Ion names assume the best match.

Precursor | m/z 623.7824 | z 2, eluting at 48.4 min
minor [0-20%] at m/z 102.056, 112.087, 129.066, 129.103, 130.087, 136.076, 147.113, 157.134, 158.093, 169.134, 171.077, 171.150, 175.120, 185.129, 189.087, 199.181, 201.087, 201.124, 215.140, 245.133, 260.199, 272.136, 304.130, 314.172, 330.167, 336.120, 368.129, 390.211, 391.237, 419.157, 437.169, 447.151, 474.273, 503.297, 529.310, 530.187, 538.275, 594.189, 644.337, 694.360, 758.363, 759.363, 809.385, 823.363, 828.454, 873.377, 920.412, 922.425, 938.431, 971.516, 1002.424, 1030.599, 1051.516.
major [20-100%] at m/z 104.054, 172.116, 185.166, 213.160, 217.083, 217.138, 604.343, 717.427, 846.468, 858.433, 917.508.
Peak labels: 102.056 immonium E | 104.054 immonium M | 129.103 y1-H2O | 130.087 y1-NH3 | 136.076 immonium Y | 147.113 y1 | 217.138 a2 | 245.133 b2 | 260.199 y2 | 336.120 internal-DGY | 368.129 internal-GYM[+15.9949] | 391.237 y3 | 474.273 y4-CH4SO | 538.275 y4 | 694.360 y6-CH4SO | 758.363 y6 | 809.385 y7-CH4SO | 873.377 y7 | 938.431 y8-CH4SO | 1002.424 y8 | 1051.516 y9-CH4SO
Interpretation: MLEDGYM[+15.9949]MLK (high); or MLEDGYMM[+15.9949]LK (very low)
Mods: oxidation on M7
Molecular formula: C53H87N11O17S3
Intensity explained: 36%
Bonds covered: 7 of 9
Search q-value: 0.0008
Neutral mass: 1245.550 Da

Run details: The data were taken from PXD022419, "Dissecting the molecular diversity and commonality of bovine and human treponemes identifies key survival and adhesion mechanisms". The peptides come from proteins digested with trypsin. The experiment used Q Exactive as its mass spectrometer.